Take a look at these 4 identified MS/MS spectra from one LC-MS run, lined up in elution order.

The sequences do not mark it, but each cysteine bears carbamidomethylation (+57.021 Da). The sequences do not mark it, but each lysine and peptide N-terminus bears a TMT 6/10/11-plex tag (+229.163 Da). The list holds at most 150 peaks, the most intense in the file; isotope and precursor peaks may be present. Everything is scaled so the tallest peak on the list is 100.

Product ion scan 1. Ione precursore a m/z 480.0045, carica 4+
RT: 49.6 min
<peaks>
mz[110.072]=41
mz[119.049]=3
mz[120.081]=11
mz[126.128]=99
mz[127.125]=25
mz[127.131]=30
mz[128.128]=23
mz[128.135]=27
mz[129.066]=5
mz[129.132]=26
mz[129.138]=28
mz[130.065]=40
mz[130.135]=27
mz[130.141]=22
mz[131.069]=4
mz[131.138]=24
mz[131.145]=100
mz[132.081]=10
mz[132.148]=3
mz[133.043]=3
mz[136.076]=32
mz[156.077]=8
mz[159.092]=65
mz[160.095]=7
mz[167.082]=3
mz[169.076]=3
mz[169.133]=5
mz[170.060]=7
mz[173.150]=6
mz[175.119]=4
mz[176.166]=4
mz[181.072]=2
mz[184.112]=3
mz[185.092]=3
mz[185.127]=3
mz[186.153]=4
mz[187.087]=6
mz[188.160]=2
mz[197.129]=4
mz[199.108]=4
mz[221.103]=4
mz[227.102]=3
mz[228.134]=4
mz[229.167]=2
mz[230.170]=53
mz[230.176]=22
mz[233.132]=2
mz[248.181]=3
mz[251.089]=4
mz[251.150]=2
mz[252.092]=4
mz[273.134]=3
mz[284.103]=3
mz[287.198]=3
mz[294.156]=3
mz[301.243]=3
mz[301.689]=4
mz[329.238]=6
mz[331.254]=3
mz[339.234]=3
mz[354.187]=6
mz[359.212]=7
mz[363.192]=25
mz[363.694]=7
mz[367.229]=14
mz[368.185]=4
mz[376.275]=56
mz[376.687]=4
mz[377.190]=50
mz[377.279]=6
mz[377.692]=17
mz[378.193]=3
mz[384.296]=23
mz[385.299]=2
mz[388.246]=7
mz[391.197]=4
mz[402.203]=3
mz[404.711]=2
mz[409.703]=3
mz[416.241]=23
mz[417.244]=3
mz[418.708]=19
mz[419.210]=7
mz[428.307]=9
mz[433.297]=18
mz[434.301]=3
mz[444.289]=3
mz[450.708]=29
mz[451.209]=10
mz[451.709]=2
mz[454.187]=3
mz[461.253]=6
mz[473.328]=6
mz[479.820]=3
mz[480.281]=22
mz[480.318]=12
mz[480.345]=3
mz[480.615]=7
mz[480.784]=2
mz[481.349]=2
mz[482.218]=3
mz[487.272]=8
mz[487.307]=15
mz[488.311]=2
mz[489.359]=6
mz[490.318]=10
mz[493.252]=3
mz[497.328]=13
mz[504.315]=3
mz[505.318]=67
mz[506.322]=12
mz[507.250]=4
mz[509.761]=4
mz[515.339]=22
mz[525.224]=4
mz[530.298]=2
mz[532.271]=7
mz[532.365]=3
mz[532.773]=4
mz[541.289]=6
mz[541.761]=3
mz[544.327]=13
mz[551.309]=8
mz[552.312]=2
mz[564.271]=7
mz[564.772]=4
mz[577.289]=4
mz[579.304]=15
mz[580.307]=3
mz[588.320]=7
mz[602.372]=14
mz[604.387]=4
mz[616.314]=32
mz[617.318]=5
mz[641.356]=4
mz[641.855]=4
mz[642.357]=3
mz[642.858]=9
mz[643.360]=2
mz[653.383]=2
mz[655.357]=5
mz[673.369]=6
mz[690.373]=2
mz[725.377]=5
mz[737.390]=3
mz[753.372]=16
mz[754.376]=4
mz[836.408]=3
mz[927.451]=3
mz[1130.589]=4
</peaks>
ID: EQEHM(+15.99)INWVEK
P(correct): 0.99
Runners-up: nothing close
Peak labels: y1 +K = 376.275 | y2 +E = 505.318 | y3 +V = 604.387 | b1 +E = 359.212 | b2 +Q = 487.272 | b3 +E = 616.314 | b4 +H = 753.372 | b4^2 = 377.190 | b5^2 +M(+15.99) = 450.708 | b6^2 +I = 507.250 | b7^2 +N = 564.271 | y2-18 = 487.307 | b4-18^2 = 368.185 | b5-64 = 836.408 | a3 = 588.320 | a4 = 725.377 | internal IN = 228.134 | Imm-H = 110.072 | Imm-W = 159.092 | whole tag = 230.170 | reporter = 126.128 | reporter = 127.125 | reporter = 127.131 | reporter = 128.128 | reporter = 128.135 | reporter = 129.132 | reporter = 129.138 | reporter = 130.135 | reporter = 130.141 | reporter = 131.138 | reporter = 131.145 | reporter+i = 132.148 | Imm-W+i = 160.095 | y1+i = 377.279 | b4^2+i = 377.692 | b4^2+2i = 378.193 | b5^2+i = 451.209 | b5^2+2i = 451.709 | y2-18+i = 488.311 | y2+i = 506.322 | b7^2+i = 564.772 | b3+i = 617.318 | b4+i = 754.376

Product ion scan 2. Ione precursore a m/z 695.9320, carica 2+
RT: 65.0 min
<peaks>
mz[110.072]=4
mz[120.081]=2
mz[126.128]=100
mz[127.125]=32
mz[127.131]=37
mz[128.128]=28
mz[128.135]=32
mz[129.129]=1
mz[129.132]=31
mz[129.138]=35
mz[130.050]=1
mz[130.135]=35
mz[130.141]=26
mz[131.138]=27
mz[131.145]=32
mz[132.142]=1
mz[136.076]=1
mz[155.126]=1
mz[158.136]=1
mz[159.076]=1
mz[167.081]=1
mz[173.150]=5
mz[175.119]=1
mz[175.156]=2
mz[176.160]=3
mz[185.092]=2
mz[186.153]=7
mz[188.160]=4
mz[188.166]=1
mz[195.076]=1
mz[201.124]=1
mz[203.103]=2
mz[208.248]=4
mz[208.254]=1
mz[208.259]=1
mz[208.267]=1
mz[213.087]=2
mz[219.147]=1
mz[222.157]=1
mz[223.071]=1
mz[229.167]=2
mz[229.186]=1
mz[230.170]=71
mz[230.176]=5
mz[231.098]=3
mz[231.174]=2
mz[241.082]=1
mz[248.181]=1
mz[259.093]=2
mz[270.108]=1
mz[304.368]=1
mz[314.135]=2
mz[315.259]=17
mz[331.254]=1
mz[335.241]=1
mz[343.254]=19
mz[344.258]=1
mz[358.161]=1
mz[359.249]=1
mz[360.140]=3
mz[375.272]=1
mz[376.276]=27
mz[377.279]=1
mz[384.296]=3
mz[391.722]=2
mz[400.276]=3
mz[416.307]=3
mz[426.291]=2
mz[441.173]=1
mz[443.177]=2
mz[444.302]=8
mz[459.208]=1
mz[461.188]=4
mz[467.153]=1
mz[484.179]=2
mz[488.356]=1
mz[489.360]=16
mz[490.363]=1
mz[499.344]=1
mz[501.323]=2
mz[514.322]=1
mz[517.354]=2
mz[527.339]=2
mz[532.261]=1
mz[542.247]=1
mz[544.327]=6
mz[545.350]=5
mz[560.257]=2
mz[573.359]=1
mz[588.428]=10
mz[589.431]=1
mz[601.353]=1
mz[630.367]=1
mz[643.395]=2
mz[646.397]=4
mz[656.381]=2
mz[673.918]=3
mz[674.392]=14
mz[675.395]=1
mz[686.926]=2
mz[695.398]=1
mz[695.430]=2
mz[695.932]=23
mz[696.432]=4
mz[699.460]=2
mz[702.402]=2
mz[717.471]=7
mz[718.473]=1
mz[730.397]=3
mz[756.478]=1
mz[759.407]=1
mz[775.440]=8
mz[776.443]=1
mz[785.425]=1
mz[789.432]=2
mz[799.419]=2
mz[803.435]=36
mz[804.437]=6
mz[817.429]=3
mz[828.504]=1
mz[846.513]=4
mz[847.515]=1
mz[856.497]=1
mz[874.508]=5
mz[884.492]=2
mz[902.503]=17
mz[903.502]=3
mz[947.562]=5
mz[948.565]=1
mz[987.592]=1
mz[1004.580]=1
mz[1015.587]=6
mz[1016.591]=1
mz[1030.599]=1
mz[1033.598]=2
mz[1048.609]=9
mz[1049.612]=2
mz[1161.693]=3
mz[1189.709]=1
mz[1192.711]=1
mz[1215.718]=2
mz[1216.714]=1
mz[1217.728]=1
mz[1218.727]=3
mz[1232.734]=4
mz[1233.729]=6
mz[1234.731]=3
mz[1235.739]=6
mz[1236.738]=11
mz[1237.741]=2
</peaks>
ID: LTTEEVIK
P(correct): 0.99
Runners-up: nothing close
Peak labels: y1 +K = 376.276 | y2 +I = 489.360 | y3 +V = 588.428 | y4 +E = 717.471 | y5 +E = 846.513 | y6 +T = 947.562 | y7 +T = 1048.609 | b1 +L = 343.254 | b2 +T = 444.302 | b3 +T = 545.350 | b4 +E = 674.392 | b5 +E = 803.435 | b6 +V = 902.503 | b7 +I = 1015.587 | y1-17 = 359.249 | y4-18 = 699.460 | y5-18 = 828.504 | y7-18 = 1030.599 | b2-18 = 426.291 | b3-18 = 527.339 | b4-18 = 656.381 | b5-18 = 785.425 | b6-18 = 884.492 | a1 = 315.259 | a2 = 416.307 | a3 = 517.354 | a4 = 646.397 | a5 = 775.440 | a6 = 874.508 | a7 = 987.592 | precursor-18^2 = 686.926 | precursor^2 = 695.932 | internal TT-18 = 185.092 | internal TT = 203.103 | internal TE-18 = 213.087 | internal TE = 231.098 | internal EE-18 = 241.082 | internal EE = 259.093 | internal EEV = 358.161 | internal TEE = 360.140 | internal TEEV = 459.208 | internal TTEE = 461.188 | whole tag = 230.170 | reporter = 126.128 | reporter = 127.125 | reporter = 127.131 | reporter = 128.128 | reporter = 128.135 | reporter = 129.129 | reporter = 129.132 | reporter = 129.138 | reporter = 130.135 | reporter = 130.141 | reporter = 131.138 | reporter = 131.145 | reporter+i = 132.142 | whole tag+i = 231.174 | b1+i = 344.258 | y1+i = 377.279 | y2+i = 490.363 | y3+i = 589.431 | b4+i = 675.395 | precursor^2+i = 696.432 | y4+i = 718.473 | a5+i = 776.443 | b5+i = 804.437 | y5+i = 847.515 | b6+i = 903.502 | y6+i = 948.565 | b7+i = 1016.591 | y7+i = 1049.612

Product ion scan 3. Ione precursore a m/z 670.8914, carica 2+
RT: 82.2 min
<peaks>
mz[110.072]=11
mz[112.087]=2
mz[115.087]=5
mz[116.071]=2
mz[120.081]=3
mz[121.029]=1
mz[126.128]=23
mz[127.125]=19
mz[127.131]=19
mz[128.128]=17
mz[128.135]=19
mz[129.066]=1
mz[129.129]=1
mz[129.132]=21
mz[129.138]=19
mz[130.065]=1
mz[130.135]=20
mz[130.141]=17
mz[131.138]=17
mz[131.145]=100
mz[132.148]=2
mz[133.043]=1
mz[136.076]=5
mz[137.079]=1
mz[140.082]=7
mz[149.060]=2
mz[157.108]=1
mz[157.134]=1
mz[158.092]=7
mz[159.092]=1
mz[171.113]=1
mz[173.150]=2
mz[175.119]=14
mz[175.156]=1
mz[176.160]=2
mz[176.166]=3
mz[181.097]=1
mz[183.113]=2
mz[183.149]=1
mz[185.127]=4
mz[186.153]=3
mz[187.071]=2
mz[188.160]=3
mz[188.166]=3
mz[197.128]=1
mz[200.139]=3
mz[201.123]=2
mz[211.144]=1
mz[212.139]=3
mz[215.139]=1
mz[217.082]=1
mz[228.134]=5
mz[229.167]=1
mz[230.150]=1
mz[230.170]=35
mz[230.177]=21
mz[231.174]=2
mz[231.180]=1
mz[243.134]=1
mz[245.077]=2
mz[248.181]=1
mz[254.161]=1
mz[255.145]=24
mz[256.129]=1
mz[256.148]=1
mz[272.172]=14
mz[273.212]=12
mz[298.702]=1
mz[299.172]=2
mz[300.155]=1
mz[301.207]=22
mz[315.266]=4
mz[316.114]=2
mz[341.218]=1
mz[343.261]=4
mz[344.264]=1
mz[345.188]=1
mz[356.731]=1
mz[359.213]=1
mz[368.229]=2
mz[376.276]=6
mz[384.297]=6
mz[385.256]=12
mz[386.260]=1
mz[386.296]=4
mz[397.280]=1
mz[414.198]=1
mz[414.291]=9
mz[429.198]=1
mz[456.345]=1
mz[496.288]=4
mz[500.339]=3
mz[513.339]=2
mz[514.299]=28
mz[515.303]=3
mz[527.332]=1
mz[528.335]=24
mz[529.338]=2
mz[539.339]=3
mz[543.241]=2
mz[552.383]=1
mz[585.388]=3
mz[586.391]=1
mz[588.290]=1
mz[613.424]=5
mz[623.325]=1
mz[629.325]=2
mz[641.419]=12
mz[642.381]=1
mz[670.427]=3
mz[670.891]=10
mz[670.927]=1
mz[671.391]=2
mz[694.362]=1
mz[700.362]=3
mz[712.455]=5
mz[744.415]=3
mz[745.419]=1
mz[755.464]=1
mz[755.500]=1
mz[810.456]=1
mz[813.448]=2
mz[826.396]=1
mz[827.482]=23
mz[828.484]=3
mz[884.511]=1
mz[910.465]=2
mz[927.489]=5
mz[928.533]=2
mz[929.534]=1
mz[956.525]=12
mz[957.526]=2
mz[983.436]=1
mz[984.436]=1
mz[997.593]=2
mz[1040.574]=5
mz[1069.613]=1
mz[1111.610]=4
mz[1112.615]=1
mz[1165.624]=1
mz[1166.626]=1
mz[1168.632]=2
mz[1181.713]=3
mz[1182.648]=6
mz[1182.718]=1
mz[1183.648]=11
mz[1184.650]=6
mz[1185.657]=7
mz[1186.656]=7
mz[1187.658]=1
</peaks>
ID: AINIADELPR
P(correct): 0.99
Runners-up: nothing close
Peak labels: y1 +R = 175.119 | y2 +P = 272.172 | y3 +L = 385.256 | y4 +E = 514.299 | y5 +D = 629.325 | y6 +A = 700.362 | y7 +I = 813.448 | y8 +N = 927.489 | y9 +I = 1040.574 | b1 +A = 301.207 | b2 +I = 414.291 | b3 +N = 528.335 | b4 +I = 641.419 | b5 +A = 712.455 | b6 +D = 827.482 | b7 +E = 956.525 | b8 +L = 1069.613 | y1-18 = 157.108 | y1-17 = 158.092 | y2-18 = 254.161 | y2-17 = 255.145 | y3-17 = 368.229 | y4-18 = 496.288 | y8-17 = 910.465 | b6-17 = 810.456 | a1 = 273.212 | a2 = 386.296 | a3 = 500.339 | a4 = 613.424 | a7 = 928.533 | precursor^2 = 670.891 | internal IA-28 = 157.134 | internal LP-28 = 183.149 | internal IA = 185.127 | internal AD = 187.071 | internal IN-28 = 200.139 | internal LP = 211.144 | internal EL-28 = 215.139 | internal DE-28 = 217.082 | internal IN = 228.134 | internal EL = 243.134 | internal DE = 245.077 | internal NIA = 299.172 | internal IAD = 300.155 | internal ADE = 316.114 | internal INI = 341.218 | internal NIAD = 414.198 | internal IADE = 429.198 | Imm-R-17 = 112.087 | whole tag = 230.170 | reporter = 126.128 | reporter = 127.125 | reporter = 127.131 | reporter = 128.128 | reporter = 128.135 | reporter = 129.129 | reporter = 129.132 | reporter = 129.138 | reporter = 130.135 | reporter = 130.141 | reporter = 131.138 | reporter = 131.145 | reporter+i = 132.148 | whole tag+i = 231.174 | y2-17+i = 256.148 | y3+i = 386.260 | y4+i = 515.303 | b3+i = 529.338 | precursor^2+i = 671.391 | b6+i = 828.484 | a7+i = 929.534 | b7+i = 957.526

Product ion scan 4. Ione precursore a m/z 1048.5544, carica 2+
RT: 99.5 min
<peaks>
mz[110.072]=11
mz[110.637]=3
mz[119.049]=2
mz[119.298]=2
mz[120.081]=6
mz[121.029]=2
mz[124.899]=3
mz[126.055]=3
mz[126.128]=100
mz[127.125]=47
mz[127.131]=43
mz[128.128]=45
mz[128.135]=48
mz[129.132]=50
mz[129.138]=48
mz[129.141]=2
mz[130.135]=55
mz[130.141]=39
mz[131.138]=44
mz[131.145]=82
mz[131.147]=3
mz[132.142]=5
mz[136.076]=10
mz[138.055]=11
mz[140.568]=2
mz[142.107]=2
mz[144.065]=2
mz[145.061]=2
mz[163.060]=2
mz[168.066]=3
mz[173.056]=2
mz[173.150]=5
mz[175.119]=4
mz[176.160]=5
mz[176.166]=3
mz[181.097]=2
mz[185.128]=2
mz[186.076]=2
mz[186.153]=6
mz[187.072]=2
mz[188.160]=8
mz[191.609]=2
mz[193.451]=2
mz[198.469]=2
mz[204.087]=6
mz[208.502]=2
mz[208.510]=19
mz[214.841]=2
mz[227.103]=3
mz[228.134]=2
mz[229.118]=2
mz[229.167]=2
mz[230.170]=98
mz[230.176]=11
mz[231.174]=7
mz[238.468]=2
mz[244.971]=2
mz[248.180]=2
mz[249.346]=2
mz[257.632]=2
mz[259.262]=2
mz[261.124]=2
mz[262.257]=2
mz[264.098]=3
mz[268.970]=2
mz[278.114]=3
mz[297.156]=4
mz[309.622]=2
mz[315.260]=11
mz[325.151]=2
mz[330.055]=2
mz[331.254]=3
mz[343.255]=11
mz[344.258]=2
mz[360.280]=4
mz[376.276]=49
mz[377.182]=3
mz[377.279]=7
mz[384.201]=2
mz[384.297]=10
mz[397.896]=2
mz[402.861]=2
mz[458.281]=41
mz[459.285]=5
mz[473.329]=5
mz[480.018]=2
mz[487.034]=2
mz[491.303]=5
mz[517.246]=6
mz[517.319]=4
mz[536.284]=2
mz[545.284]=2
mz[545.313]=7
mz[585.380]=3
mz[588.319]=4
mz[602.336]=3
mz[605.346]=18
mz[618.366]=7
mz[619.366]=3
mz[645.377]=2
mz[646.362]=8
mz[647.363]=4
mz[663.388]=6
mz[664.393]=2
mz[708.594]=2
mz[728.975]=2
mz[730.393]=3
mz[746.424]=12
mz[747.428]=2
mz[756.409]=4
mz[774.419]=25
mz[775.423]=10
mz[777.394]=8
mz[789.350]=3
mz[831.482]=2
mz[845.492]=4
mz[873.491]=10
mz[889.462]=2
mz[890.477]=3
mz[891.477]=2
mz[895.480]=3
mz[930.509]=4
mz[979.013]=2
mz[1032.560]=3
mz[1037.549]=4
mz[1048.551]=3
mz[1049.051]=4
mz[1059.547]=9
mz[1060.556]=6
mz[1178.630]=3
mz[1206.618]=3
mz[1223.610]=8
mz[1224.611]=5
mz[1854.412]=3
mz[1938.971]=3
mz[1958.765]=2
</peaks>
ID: LDSTQVGEFLGDNDK
P(correct): 0.99
Runners-up: nothing close
Peak labels: y1 +K = 376.276 | y2 +D = 491.303 | y3 +N = 605.346 | y5 +GD = 777.394 | y6 +L = 890.477 | y7 +F = 1037.549 | y9 +GE = 1223.610 | b1 +L = 343.255 | b2 +D = 458.281 | b3 +S = 545.313 | b4 +T = 646.362 | b5 +Q = 774.419 | b6 +V = 873.491 | b7 +G = 930.509 | b8 +E = 1059.547 | b9 +F = 1206.618 | y3-17 = 588.319 | b5-18 = 756.409 | a1 = 315.260 | a3 = 517.319 | a4 = 618.366 | a5 = 746.424 | a6 = 845.492 | a9 = 1178.630 | precursor^2 = 1048.551 | Imm-F = 120.081 | whole tag = 230.170 | reporter = 126.128 | reporter = 127.125 | reporter = 127.131 | reporter = 128.128 | reporter = 128.135 | reporter = 129.132 | reporter = 129.138 | reporter = 129.141 | reporter = 130.135 | reporter = 130.141 | reporter = 131.138 | reporter = 131.145 | reporter = 131.147 | reporter+i = 132.142 | whole tag+i = 231.174 | b1+i = 344.258 | y1+i = 377.279 | b2+i = 459.285 | a4+i = 619.366 | b4+i = 647.363 | a5+i = 747.428 | b5+i = 775.423 | y6+i = 891.477 | precursor^2+i = 1049.051 | b8+i = 1060.556 | y9+i = 1224.611

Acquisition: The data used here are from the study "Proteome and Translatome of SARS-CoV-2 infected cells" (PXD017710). Species sampled: Homo sapiens. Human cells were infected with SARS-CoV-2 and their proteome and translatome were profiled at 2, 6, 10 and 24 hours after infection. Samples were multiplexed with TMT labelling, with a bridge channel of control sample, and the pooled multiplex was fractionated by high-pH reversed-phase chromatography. Conditions of this sample: run type: fraction series; material: cells; fraction: 3. Protein cleavage by trypsin. Acquired on Q Exactive HF with HCD.